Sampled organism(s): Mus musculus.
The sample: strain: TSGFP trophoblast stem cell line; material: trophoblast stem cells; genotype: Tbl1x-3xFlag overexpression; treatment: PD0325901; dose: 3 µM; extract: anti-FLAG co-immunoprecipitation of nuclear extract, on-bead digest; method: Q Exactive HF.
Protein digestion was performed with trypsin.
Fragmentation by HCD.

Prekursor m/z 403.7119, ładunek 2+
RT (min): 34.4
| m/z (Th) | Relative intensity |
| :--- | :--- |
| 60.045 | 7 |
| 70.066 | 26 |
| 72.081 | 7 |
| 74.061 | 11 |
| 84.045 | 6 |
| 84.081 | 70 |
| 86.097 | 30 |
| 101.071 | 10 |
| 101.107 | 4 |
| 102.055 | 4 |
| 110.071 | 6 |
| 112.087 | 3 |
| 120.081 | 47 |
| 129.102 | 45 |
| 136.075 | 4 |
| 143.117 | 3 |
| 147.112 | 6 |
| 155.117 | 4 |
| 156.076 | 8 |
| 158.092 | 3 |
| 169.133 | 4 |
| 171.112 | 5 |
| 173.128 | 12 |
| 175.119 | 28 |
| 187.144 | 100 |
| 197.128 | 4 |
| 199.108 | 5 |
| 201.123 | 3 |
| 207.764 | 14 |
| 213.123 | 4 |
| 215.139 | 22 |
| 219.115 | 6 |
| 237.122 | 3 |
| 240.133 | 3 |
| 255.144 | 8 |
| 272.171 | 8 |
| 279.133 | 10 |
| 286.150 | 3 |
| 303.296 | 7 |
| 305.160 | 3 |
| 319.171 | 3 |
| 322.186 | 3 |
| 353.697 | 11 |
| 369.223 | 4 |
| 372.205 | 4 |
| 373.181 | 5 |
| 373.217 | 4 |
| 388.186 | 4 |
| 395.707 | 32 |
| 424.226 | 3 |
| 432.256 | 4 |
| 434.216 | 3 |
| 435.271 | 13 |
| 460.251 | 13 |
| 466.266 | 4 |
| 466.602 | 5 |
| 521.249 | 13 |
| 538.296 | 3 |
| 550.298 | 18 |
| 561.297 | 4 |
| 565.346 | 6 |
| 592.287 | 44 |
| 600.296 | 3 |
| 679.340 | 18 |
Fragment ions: 175.12: y1 | 434.22: y3 | 521.25: y4 | 592.29: y5 | 215.14: b2 | 158.09: y1-NH3 | 286.15: y2-NH3 | 197.13: b2-H2O | 74.06: a1 | 187.14: a2 | 60.05: imm S | 84.05: imm Q-NH3 | 86.10: imm L/I | 101.07: imm Q | 112.09: imm R-NH3
Proposed peptide: TLASMQR
Probability correct: 95%
Other contenders: -
Modifications: none
Elemental formula: C32H59N11O11S
Theoretical neutral mass: 805.4116 Da
Error: -2.9 ppm
Intensity explained: 37%
Cleavages seen: 4 of 6
Protein: Integrator complex subunit 2 (Ints2, Q80UK8)
Organism: Mus musculus
Neutral mass: 805.409 Da